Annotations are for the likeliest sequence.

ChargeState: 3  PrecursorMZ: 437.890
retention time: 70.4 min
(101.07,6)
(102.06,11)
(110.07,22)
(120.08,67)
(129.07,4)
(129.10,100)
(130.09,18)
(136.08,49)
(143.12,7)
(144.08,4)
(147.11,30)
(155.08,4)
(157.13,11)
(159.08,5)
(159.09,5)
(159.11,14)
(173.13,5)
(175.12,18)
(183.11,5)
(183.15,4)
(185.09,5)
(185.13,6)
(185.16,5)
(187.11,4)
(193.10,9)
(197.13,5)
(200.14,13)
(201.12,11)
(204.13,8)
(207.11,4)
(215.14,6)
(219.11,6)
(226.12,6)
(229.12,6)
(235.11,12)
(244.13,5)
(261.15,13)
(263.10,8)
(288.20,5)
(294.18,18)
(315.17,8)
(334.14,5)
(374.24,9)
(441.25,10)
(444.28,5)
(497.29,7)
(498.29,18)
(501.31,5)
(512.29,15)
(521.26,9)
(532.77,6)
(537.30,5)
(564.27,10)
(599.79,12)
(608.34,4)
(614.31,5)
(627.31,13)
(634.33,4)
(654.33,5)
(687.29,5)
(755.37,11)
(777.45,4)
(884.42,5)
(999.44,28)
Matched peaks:
m/z 147.11: y1
m/z 294.18: y2
m/z 441.25: y3
m/z 512.29: y4
m/z 627.31: y5
m/z 755.37: y7
m/z 884.42: y8
m/z 999.44: y9
m/z 564.27: y10^2+
m/z 599.79: y11^2+
m/z 185.13: b2
m/z 614.31: b6
m/z 129.10: y1-H2O
m/z 130.09: y1-NH3
m/z 157.13: a2
m/z 315.17: AKD internal
m/z 334.14: N(+0.98)AF internal
m/z 102.06: immonium E
m/z 120.08: immonium F
Candidate: IAKDEGAN(+0.98)AFFK
Probability: 99%
Next best: n/a
PTMs: deamidation on N8; Protein match: ADP/ATP translocase 1 (Slc25a4, P48962); Location: 261-272; Species: Mus musculus; Neutral mass: 1310.648 Da

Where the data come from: The sample originates from Mus musculus. Conditions of this sample: genotype: wild type; material: lung; extract: integral membrane fraction (carbonate-extracted); time: adult. For digestion, trypsin was used.